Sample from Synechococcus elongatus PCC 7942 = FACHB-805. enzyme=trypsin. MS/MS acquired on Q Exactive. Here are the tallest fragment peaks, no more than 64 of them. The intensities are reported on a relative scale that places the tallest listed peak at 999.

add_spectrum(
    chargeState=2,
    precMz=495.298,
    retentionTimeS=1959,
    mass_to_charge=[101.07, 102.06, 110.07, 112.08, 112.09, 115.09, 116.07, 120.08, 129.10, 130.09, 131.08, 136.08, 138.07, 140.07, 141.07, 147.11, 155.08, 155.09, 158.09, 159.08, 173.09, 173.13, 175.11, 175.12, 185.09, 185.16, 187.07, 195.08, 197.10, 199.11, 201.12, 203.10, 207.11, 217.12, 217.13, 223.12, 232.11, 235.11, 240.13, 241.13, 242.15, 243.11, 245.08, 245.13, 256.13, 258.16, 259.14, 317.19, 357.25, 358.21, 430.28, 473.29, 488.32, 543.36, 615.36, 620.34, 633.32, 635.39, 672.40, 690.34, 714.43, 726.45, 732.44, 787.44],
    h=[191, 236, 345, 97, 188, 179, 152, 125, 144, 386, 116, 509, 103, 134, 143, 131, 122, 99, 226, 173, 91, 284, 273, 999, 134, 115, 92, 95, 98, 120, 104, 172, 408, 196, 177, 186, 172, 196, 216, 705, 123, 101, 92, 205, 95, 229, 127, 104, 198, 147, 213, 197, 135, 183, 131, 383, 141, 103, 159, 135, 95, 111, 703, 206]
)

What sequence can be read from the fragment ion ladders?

Precursor (2+) at m/z 495.298: neutral mass 988.581 Da.

The y ions, taken from the C-terminus, build up from water plus a proton (19.018):
y1 175.12: +156.10 = R
y? 488.32: +313.20 = a stretch of undetermined residues
y? 635.39: +147.07 = F
y? 732.44: +97.05 = P
Remainder from the last y ion to MH+: 257.15 = a gap (could be E + K, or R + T, in either order)

b fragments, read from the N-terminus, starting with one proton (1.007):
b2 258.16: +257.15 = a gap (could be E + K, or R + T, in either order)
b? 615.36: +357.20 = a stretch of undetermined residues
b? 714.43: +99.07 = V
Step from the last b ion to MH+ less water: 257.15 = a gap (could be E + K, or R + T, in either order)

The complement of y 488.32 lies 113.08 from b 615.36: L/I
The complement of y 175.12 lies 101.05 from b 714.43: T

The steps fix [257.15]PFLVTR, where a mass stands for residues that they leave open. L stands for leucine or isoleucine, which have the same mass.

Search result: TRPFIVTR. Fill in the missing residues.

The gap of 257.15 is TR, calculated 257.149.
Whole peptide: calculated 988.582 Da, measured 988.581.

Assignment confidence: near certain
Annotation: {"imm. R-NH3": 112.09, "imm. F": 120.08, "y1-NH3": 158.09, "y1": 175.12, "b2-NH3": 241.13, "b2": 258.16, "y2-NH3": 259.14, "y3-NH3": 358.21, "y4": 488.32, "b5": 615.36, "y5": 635.39, "b6": 714.43, "y6": 732.44}